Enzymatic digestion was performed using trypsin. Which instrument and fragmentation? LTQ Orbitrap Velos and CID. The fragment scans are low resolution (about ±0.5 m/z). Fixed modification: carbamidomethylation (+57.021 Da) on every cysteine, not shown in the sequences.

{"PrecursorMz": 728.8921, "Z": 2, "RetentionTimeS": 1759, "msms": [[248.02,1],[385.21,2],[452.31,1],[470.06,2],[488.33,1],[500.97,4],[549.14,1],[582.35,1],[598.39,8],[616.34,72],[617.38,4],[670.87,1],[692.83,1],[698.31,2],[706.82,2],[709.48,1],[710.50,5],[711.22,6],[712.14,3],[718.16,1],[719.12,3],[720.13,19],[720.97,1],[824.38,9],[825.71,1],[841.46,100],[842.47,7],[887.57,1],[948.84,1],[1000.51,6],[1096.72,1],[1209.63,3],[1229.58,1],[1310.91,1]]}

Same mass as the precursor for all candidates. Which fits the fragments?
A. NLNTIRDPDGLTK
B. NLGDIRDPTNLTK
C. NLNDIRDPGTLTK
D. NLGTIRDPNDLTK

Answer: C
b and y ions matched in the spectrum: 7 for A, 6 for B, 12 for C and 6 for D.

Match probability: 99%
Fragment assignments: 500.97 [y9 2+]; 598.39 [y6-H2O]; 616.34 [y6]; 617.38 [y6 isotope]; 720.13 [precursor-H2O 2+]; 824.38 [b7-NH3]; 841.46 [b7]; 842.47 [b7 isotope]; 1000.51 [y9]; 1209.63 [b11]